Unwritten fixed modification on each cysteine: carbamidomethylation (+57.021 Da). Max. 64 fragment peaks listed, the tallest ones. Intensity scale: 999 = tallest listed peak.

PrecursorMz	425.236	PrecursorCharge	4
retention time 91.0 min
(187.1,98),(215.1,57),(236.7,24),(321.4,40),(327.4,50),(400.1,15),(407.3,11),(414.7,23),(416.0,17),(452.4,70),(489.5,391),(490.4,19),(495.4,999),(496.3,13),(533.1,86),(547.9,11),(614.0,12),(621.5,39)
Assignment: TLEIFDEKLHPLSR
Confidence: confident
Alternative assignments: none
Modifications: none; Chemical formula: C77H124N20O23; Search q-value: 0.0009; Precursor neutral mass: 1696.915 Da; Order taken from the database: F5-D6, E7-H10, P11-R14
Peak assignments: y4++ (236.7), y8+++ (327.4), y10++ (621.5), y10+++ (414.7), y11+++ (452.4), y12+++ (495.4), y13+++ (533.1), b2 (215.1), a2 (187.1)

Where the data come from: The sample was prepared from Magallana gigas. Sample conditions: material: gill mitochondria; extract: phosphoprotein-enriched mitochondrial proteins. Protease for the digest: trypsin. Fragmented using CID. Fragment masses are of low resolution, good to about 0.5 m/z.